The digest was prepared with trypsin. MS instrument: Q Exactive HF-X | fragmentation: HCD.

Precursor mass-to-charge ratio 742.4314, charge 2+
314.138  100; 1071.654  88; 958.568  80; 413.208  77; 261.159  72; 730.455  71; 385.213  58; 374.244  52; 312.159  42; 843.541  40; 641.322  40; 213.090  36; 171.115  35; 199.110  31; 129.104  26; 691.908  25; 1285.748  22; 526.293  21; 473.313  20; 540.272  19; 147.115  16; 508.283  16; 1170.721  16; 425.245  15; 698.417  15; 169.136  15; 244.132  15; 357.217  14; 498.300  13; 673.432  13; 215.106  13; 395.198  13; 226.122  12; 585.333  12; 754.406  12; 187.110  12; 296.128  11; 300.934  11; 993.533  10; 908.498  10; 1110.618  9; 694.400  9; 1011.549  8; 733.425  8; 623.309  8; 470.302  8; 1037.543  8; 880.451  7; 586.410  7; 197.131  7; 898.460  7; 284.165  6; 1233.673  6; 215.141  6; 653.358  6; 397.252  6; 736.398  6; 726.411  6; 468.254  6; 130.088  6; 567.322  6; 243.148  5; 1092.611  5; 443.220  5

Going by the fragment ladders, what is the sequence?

From precursor m/z 742.4314 and charge 2+, the neutral mass comes to 1482.848 Da.

y series (read from the C-terminus; start 19.018, water plus a proton):
y1 147.115: +128.097 = K
y2 261.159: +114.044 = N
y3 374.244: +113.085 = L/I
y4 473.313: +99.069 = V
y6 673.432: +200.119 = a gap that fits L/I + S, or T + V (order open)
y7 730.455: +57.023 = G
y8 843.541: +113.086 = L/I
y9 958.568: +115.027 = D
y10 1071.654: +113.086 = L/I
y11 1170.721: +99.067 = V
y12 1285.748: +115.027 = D
Delta (MH+ - last y): 198.11 = a gap that fits P + T (order open)

b ladder, read from the N-terminal end, beginning with a proton (1.007):
b2 199.110: +198.103 = a gap that fits P + T (order open)
b3 314.138: +115.028 = D
b4 413.208: +99.070 = V
b5 526.293: +113.085 = L/I
b6 641.322: +115.029 = D
b7 754.406: +113.084 = L/I
b9 898.460: +144.054 = a gap that fits G + S (order open)
b10 1011.549: +113.089 = L/I
b11 1110.618: +99.069 = V
From the end of the b ladder to the whole peptide (MH+, less water): 355.23 = a stretch of undetermined residues

b 898.460 plus y 673.432 differs from the neutral mass plus two protons by 87.03 = S

Partial sequence: [198.103 Da]DVLDLGSLVLNK. Leu and Ile weigh the same, so both are written L.

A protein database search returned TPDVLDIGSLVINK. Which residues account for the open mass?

The gap of 198.103 is TP, calculated 198.100.
The whole peptide comes to 1482.829 Da, against 1482.848 measured.

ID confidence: 99%
Ion assignments: 129.104 is y1-18 | 130.088 is y1-17 | 147.115 is y1 | 171.115 is a2 | 187.110 is internal DV-28 | 199.110 is b2 | 213.090 is internal PD | 215.106 is internal DV | 243.148 is y2-18 | 244.132 is y2-17 | 261.159 is y2 | 296.128 is b3-18 | 312.159 is internal PDV | 314.138 is b3 | 357.217 is y3-17 | 374.244 is y3 | 385.213 is a4 | 395.198 is b4-18 | 413.208 is b4 | 425.245 is internal PDVL | 443.220 is internal DVLD | 473.313 is y4 | 498.300 is a5 | 508.283 is b5-18 | 526.293 is b5 | 540.272 is internal PDVLD | 623.309 is b6-18 | 641.322 is b6 | 653.358 is internal PDVLDI | 673.432 is y6 | 691.908 is y13^2+ | 726.411 is a7 | 730.455 is y7 | 733.425 is p-18^2+ | 736.398 is b7-18 | 754.406 is b7 | 843.541 is y8 | 880.451 is b9-18 | 898.460 is b9 | 958.568 is y9 | 993.533 is b10-18 | 1011.549 is b10 | 1071.654 is y10 | 1092.611 is b11-18 | 1110.618 is b11 | 1170.721 is y11 | 1285.748 is y12